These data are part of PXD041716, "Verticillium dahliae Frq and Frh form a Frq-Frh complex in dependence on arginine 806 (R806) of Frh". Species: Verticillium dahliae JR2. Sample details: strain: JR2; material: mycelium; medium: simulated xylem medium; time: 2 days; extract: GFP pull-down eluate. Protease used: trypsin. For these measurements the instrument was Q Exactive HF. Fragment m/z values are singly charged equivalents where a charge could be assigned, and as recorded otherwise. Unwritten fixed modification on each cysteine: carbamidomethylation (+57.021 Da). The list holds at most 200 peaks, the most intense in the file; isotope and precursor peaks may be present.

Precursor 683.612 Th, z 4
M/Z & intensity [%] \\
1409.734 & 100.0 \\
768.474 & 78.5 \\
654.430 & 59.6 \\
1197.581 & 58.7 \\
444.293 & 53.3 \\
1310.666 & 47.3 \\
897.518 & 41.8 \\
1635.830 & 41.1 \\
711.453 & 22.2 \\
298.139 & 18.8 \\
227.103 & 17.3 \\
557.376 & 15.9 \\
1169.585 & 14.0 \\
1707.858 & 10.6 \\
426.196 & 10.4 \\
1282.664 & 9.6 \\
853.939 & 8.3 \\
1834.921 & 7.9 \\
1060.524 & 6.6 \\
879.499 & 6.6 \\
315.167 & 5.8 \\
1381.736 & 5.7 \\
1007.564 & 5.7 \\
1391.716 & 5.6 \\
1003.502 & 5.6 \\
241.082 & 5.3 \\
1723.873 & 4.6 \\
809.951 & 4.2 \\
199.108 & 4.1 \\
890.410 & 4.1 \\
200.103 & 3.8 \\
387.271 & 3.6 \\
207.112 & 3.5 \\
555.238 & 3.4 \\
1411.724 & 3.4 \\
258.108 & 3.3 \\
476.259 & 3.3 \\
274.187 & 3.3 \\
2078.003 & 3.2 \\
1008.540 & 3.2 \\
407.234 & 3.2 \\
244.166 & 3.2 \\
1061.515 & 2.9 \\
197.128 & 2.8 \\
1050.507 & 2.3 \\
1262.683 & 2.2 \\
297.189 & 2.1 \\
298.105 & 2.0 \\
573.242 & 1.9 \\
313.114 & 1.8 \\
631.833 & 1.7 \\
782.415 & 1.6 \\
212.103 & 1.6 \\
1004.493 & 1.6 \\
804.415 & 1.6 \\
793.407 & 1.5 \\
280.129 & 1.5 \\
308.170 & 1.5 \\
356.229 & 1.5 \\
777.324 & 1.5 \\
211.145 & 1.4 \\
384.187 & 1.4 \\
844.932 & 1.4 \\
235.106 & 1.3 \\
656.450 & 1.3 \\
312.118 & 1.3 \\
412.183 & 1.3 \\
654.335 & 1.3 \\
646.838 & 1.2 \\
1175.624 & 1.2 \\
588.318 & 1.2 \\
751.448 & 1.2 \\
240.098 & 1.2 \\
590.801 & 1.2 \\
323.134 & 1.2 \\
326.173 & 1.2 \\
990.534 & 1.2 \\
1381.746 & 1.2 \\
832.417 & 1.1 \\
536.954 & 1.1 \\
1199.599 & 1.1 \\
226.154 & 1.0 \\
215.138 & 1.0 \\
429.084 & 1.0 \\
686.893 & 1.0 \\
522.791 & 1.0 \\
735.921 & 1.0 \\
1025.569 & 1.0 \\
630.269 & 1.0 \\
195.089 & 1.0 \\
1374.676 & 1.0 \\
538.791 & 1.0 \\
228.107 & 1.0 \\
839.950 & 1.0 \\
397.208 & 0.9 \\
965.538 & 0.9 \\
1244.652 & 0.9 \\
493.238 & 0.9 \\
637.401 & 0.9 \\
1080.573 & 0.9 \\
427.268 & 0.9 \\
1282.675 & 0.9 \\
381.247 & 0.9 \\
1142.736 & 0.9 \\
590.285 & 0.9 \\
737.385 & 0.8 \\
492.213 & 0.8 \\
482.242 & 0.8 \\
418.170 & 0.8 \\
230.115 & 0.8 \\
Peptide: FSGGSHGFLIGHIVPEAQEGGPIGLVR
Probability: 0.99
Mods: none | Matched intensity: 86% | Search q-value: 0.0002 | Source protein: dihydroxy-acid dehydratase (BJF96_g9624, A0A2J8EUI6) | Location: 513-539
Fragment annotation:
195.09 → internal-HG
197.13 → internal-VP
199.11 → internal-PE-CO
200.10 → internal-AQ
207.11 → a2
211.15 → internal-PI
212.10 → internal-GGP
227.10 → internal-PE
228.11 → internal-PE iso1
230.12 → internal-QE-CO
235.11 → b2
240.10 → internal-QE-H2O
258.11 → internal-QE
274.19 → y2
280.13 → internal-PEA-H2O
298.14 → internal-PEA
308.17 → internal-IGH
326.17 → internal-VPE
356.23 → y7^2
381.25 → internal-PIGL
387.27 → y3
397.21 → internal-VPEA
418.17 → b5-H2O
426.20 → internal-PEAQ
427.27 → y4-NH3
444.29 → y4
555.24 → internal-PEAQE
557.38 → y5
573.24 → b6
590.29 → b12-H2O^2
630.27 → b7
637.40 → y6-NH3
654.43 → y6
711.45 → y7
751.45 → y8-NH3
768.47 → y8
844.93 → b17-H2O^2
853.94 → b17^2
879.50 → y9-H2O
890.41 → b9
897.52 → y9
1003.50 → b10
1007.56 → y10-H2O
1008.54 → y10-NH3
1025.57 → y10
1060.52 → b11
1169.59 → a12
1197.58 → b12
1282.68 → a13
1310.67 → b13
1381.74 → a14
1391.72 → b14-H2O
1409.73 → b14
1635.83 → b16
1834.92 → b18
2078.00 → b21